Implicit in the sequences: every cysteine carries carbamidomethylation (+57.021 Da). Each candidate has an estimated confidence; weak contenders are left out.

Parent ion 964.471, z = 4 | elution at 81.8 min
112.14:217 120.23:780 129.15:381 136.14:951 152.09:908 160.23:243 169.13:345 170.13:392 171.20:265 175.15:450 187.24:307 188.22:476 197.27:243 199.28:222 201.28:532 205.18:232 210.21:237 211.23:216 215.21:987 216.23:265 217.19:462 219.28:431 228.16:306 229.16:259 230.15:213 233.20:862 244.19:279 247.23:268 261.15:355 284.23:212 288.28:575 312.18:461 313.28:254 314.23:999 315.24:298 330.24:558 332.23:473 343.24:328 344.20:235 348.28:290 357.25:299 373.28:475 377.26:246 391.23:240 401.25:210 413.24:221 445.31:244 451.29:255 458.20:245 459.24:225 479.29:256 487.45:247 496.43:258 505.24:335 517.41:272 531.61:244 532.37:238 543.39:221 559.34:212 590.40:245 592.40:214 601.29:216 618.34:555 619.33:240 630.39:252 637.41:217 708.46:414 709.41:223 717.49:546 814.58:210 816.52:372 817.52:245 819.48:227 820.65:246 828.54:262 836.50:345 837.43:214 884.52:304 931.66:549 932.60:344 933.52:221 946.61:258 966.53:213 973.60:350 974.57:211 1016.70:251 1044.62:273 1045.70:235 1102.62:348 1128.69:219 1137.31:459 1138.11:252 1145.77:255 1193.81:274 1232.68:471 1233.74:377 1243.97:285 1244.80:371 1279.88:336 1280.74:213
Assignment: MTVFITDLNDFATINEVYKQFFDEHQATYPTR
Match confidence: fairly high, 90%
Next best: none close
Chemical formula: C176H256N42O54S; Calculated mass: 3853.8298 Da; Protein match: Putative reactive intermediate deaminase TdcF (tdcF, P0AGL2); Protein positions: 74-105; Measured neutral mass: 3853.855 Da; Stretches of unproven order: M1-T2, T6-F11, A12-T13, N15-Y18, Q20-D23, T28-Y29, P30-T31
Assigned peaks: 120.23 Imm-F | 136.14 Imm-Y | 175.15 y1 | 187.24 y3++ | 205.18 a2 | 233.20 b2 | 314.23 b3-H2O | 332.23 b3 | 373.28 y3 | 451.29 a4 | 479.29 b4 | 487.45 y8++ | 592.40 b5 | 637.41 y5 | 708.46 y6 | 709.41 y6 13C | 819.48 y7-NH3 | 820.65 y13++ | 836.50 y7 | 837.43 y7 13C | 884.52 y14++ | 973.60 y8 | 974.57 y8 13C | 1044.62 b18++ | 1102.62 y9 | 1137.31 y18++ | 1193.81 y19++ | 1279.88 y21++

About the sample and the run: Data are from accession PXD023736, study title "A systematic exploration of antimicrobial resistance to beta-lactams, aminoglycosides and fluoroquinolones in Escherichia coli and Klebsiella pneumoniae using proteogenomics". Sampled organism(s): Escherichia coli. Clinical Escherichia coli and Klebsiella pneumoniae isolates were profiled by whole genome sequencing, broth microdilution susceptibility testing and shotgun proteomics to see which antimicrobial resistance proteins can be detected by LC-MS/MS and explain resistance to beta-lactams, aminoglycosides and fluoroquinolones. Protein abundances, including porins, were compared between resistant and susceptible isolates. Recorded for this sample: material: cell pellet; medium: Mueller-Hinton II broth; time: overnight culture. For digestion, trypsin was used. Note that the data were acquired on Orbitrap Fusion Lumos with HCD fragmentation. Fragment masses are of low resolution, good to about 0.5 m/z.